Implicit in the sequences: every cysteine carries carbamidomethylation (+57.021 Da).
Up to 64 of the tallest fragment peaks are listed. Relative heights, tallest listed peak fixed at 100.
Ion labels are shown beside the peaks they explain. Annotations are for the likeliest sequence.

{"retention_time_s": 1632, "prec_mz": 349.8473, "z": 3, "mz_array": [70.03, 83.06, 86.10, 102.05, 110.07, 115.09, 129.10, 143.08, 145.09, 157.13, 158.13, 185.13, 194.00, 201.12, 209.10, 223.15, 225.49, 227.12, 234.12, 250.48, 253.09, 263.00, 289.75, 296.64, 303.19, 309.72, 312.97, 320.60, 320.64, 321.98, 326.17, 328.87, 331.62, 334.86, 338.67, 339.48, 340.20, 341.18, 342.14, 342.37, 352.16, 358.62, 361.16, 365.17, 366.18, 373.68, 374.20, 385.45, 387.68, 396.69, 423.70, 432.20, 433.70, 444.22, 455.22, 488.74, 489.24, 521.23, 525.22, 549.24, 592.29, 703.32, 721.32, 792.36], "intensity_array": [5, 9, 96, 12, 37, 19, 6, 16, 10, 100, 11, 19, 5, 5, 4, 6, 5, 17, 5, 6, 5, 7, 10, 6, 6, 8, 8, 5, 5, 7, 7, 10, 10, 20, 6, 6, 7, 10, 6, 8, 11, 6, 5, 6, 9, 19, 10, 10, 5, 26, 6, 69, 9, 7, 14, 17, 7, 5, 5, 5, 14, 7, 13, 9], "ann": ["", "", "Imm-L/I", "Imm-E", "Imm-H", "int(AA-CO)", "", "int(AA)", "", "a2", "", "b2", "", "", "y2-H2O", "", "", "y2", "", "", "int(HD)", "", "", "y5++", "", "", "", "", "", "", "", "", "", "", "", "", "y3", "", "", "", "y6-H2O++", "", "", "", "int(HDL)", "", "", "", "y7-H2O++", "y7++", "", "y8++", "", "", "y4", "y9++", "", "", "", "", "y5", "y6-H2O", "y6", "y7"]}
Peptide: AIAAEHDLHA
Posterior probability: 99%
Elemental formula: C45H70N14O15; Monoisotopic mass: 1046.5145 Da; Precursor error: +5.3 ppm; Intensity explained: 63%; Observed mass: 1046.520 Da; Peptide ends: one end was not made by the enzyme

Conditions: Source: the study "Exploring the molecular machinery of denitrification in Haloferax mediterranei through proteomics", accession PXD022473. The sample originates from Haloferax mediterranei ATCC 33500. Experimental condition: strain: R-4 (ATCC 33500); material: membrane fraction (detergent micelles); genotype: wild type; treatment: anaerobic with 50 mM nitrate (denitrifying); time: 6 days anaerobic incubation; medium: 20% salt water with 0.5% yeast extract; extract: Triton X-100 solubilised membrane proteins; method: reversed-phase peptide LC, positive ESI QTOF, Auto MS/MS. enzyme=trypsin. Spectra were acquired by CID fragmentation.